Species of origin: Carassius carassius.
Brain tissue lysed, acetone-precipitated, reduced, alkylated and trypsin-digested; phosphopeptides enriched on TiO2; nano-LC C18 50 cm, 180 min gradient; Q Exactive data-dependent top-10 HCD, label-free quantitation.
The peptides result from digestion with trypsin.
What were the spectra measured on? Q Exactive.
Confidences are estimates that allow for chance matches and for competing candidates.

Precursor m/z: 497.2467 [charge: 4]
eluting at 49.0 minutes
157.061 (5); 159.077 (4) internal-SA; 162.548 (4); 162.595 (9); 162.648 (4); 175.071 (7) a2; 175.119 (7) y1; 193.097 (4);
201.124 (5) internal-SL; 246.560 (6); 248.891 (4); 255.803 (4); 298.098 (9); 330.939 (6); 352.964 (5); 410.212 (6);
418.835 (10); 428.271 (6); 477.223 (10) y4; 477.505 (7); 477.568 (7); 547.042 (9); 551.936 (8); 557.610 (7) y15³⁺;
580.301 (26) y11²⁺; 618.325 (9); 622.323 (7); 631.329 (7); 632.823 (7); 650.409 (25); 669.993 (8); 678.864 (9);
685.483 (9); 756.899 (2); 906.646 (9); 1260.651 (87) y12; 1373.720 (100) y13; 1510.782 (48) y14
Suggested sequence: DSLC[+57.0215]HLTSARPTAVNMGR
P(correct): 90%
Modified residues: carbamidomethylation on C4 | Elemental formula: C80H136N28O27S2 | Monoisotopic mass: 1984.9571 Da | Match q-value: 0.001